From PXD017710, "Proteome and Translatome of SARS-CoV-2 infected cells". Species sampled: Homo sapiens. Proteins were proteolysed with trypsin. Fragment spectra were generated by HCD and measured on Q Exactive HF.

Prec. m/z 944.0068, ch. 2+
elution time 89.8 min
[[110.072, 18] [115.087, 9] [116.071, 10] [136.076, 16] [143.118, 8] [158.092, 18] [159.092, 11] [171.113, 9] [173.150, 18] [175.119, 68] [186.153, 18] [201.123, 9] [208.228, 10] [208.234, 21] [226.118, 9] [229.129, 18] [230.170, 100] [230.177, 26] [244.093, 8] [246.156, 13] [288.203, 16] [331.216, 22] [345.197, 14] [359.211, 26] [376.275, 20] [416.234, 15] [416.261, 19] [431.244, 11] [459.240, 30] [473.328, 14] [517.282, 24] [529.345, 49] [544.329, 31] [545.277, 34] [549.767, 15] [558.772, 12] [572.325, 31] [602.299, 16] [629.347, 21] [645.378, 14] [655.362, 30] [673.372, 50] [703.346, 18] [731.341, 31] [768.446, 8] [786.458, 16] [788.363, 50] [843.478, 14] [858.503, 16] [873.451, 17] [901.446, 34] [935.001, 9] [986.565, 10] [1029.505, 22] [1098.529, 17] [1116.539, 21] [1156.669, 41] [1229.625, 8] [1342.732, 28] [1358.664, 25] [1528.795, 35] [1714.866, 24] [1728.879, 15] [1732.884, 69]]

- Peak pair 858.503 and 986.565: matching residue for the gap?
  The gap equals 128.062 and corresponds to glutamine (Q), which has a residue mass of 128.059.

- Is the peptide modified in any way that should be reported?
  Yes, the following: a TMT 6/10/11-plex tag on the N-terminus.

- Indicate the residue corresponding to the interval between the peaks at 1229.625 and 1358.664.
  The residue mass of glutamate (E) is 129.043, which matches the gap of 129.039.

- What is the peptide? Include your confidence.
  1) [+229.1629]-EGEGEGLQSLEIGIAR (0.99)

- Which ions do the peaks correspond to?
  - 175.119: y1
- 246.156: y2
- 416.261: y4
- 529.345: y5
- 858.503: y8
- 986.565: y9
- 1156.669: y11
- 1342.732: y13
- 359.211: b1
- 416.234: b2
- 545.277: b3
- 602.299: b4
- 731.341: b5
- 788.363: b6
- 901.446: b7
- 1029.505: b8
- 1116.539: b9
- 1229.625: b10
- 1358.664: b11
- 158.092: y1-NH3
- 229.129: y2-NH3
- 1098.529: b9-H2O
- 331.216: a1
- 517.282: a3
- 703.346: a5
- 873.451: a7
- 935.001: parent-H2O²⁺
- 143.118: internal GL-CO
- 171.113: internal GL
- 201.123: internal SL
- 244.093: internal GEG
- 230.170: cleaved tag

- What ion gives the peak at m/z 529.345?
  At m/z 529.345 the ion is y5, which denotes the last 5 residues (IGIAR), charge 1+.

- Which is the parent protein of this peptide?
  Protein AHNAK2 (AHNAK2, Q8IVF2), residues 449 to 464.

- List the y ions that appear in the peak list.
  y1, y2, y4, y5, y8, y9, y11 and y13.